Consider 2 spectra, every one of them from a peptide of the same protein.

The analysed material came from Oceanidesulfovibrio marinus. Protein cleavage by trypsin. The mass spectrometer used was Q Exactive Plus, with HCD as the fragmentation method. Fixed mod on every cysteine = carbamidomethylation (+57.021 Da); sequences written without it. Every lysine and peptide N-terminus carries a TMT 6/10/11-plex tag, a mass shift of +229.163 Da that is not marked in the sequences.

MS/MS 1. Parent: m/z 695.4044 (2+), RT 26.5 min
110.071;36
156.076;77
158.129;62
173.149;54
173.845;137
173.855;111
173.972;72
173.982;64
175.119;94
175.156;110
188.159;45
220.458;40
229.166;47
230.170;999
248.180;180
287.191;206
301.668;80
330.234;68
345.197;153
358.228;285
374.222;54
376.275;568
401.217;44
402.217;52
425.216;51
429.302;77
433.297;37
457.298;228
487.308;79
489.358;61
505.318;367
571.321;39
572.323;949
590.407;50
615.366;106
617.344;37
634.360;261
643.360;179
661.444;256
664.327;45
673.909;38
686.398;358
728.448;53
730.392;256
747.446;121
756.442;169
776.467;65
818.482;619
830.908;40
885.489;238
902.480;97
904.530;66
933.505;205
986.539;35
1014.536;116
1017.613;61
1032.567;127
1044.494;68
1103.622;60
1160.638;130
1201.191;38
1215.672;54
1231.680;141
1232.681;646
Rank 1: GAVDAIEEK - 99%
Annotated peaks:
376.275  y1 +K
505.318  y2 +E
634.360  y3 +E
747.446  y4 +I
374.222  y4++
818.482  y5 +A
933.505  y6 +D
1032.567  y7 +V
1103.622  y8 +A
287.191  b1 +G
358.228  b2 +A
457.298  b3 +V
572.323  b4 +D
643.360  b5 +A
756.442  b6 +I
885.489  b7 +E
1014.536  b8 +E
487.308  y2-H2O
617.344  y3-NH3
330.234  a2
429.302  a3
615.366  a5
728.448  a6
986.539  a8
686.398  p-H2O++
230.170  cleaved tag

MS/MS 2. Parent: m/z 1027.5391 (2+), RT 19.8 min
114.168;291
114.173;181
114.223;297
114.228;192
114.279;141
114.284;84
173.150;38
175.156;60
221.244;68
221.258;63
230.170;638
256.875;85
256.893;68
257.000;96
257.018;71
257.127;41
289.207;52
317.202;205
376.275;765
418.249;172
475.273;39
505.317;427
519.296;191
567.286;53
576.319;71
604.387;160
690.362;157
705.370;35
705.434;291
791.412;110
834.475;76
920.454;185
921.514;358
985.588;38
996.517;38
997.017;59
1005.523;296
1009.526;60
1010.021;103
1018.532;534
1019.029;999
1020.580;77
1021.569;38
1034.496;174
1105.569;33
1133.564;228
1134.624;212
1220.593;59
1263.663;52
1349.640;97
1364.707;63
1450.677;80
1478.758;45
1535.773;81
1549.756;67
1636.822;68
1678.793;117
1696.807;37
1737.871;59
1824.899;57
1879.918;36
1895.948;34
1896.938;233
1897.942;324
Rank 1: STTGNTENVSETVEK - 99%
Annotated peaks:
376.275  y1 +K
505.317  y2 +E
604.387  y3 +V
705.434  y4 +T
834.475  y5 +E
921.514  y6 +S
1020.580  y7 +V
1134.624  y8 +N
1263.663  y9 +E
1364.707  y10 +T
1478.758  y11 +N
1535.773  y12 +G
1636.822  y13 +T
1737.871  y14 +T
317.202  b1 +S
418.249  b2 +T
519.296  b3 +T
576.319  b4 +G
690.362  b5 +N
791.412  b6 +T
920.454  b7 +E
1034.496  b8 +N
1133.564  b9 +V
1220.593  b10 +S
1349.640  b11 +E
1450.677  b12 +T
1549.756  b13 +V
1678.793  b14 +E
289.207  a1
1105.569  a9
1018.532  p-H2O++
1019.029  p-NH3++
230.170  cleaved tag

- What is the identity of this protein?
  Flavodoxin (DQK91_10335, A0A6P1ZH82).

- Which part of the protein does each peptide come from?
  STTGNTENVSETVEK (10-24), GAVDAIEEK (103-111).

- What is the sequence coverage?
  Out of 147 residues, 24; that is 16%.